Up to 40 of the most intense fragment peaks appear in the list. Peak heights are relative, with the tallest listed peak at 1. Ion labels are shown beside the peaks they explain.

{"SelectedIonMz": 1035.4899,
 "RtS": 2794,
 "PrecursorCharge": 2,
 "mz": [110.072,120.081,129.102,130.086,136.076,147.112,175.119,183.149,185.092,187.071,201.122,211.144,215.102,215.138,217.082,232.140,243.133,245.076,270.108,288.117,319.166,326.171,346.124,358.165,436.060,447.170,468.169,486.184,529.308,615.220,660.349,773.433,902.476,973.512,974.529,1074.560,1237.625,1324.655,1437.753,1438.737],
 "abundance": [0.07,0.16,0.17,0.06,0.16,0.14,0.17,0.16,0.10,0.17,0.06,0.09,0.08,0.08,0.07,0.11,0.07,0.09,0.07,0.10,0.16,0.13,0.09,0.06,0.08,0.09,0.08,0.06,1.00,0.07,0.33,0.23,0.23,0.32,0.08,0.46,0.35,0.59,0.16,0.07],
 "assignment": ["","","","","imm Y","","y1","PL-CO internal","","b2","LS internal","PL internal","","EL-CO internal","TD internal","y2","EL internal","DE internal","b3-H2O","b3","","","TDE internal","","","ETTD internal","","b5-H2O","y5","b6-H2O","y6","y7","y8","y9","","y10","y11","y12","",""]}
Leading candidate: GETTDELSYTAELMPLSGR, firm, 99%
Error: +1.4 ppm; Bond coverage: 12 of 18; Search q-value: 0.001; Protein match: Plastid lipid-associated protein/fibrillin conserved domain-containing protein (PCOR1329_LOCUS65370, A0ABN9WA17); Residues: 116-134; Observed mass: 2068.965 Da; Order not fixed by the main ion series: G1-E2, T4-L7, P15-S17

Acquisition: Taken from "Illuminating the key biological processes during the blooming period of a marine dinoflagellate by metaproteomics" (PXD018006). Source organism: Prorocentrum donghaiense. Cleavage enzyme: trypsin. Run on Q Exactive HF, fragmented with HCD.